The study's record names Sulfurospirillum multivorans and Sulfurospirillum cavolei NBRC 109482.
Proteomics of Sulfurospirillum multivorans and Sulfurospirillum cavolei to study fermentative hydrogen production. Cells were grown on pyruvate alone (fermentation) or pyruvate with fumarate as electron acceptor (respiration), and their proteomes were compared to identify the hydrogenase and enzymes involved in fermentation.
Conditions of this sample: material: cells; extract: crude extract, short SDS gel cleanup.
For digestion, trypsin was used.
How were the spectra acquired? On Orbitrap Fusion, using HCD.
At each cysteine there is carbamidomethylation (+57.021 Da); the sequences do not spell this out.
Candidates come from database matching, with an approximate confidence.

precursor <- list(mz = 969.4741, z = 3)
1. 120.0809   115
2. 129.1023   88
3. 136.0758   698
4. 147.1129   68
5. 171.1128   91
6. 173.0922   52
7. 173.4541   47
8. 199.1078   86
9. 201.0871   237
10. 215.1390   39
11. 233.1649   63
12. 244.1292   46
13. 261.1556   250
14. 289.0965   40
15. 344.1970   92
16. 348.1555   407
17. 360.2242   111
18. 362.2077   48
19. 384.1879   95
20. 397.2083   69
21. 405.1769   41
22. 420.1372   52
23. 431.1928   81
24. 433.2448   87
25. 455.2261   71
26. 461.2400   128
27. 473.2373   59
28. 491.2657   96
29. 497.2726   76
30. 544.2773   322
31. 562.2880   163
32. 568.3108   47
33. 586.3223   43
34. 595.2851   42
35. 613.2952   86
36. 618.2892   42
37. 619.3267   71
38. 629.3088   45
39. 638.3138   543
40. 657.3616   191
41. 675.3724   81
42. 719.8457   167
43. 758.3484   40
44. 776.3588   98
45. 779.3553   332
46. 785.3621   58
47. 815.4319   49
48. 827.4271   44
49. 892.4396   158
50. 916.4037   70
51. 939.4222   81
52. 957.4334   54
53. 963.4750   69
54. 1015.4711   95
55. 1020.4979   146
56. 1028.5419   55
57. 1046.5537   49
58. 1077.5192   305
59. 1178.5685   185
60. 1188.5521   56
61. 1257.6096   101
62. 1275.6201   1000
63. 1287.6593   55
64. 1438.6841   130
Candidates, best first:
1) AEFITIGTGGVTGTYYPTGGAICQMVNK, probability 0.99
Modifications: only the fixed ones | Molecular formula: C128H200N32O41S2 | Precursor error: +0.5 ppm | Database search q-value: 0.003 | Measured neutral mass: 2905.400 Da | Peptide ends: one end was not made by the enzyme
What each peak is: imm F at 120.0809, y1-H2O at 129.1023, imm Y at 136.0758, y1 at 147.1129, internal IG at 171.1128, a2 at 173.0922, internal PT at 199.1078, b2 at 201.0871, internal IT at 215.1390, y2-NH3 at 244.1292, y2 at 261.1556, internal CQ at 289.0965, internal FIT-H2O at 344.1970, b3 at 348.1555, y3 at 360.2242, internal FIT at 362.2077, internal PTGGA at 384.1879, internal CQM at 420.1372, a4 at 433.2448, b4 at 461.2400, y4 at 491.2657, internal PTGGAI at 497.2726, b5-H2O at 544.2773, b5 at 562.2880, y5 at 619.3267, y12-H2O²⁺ at 629.3088, y12²⁺ at 638.3138, b6-H2O at 657.3616, b6 at 675.3724, y13²⁺ at 719.8457, y6 at 779.3553, b8-H2O at 815.4319, y7 at 892.4396, y8 at 963.4750, y9 at 1020.4979, b11-H2O at 1028.5419, b11 at 1046.5537, y10 at 1077.5192, y11 at 1178.5685, y12-H2O at 1257.6096, y12 at 1275.6201, b14-H2O at 1287.6593, y13 at 1438.6841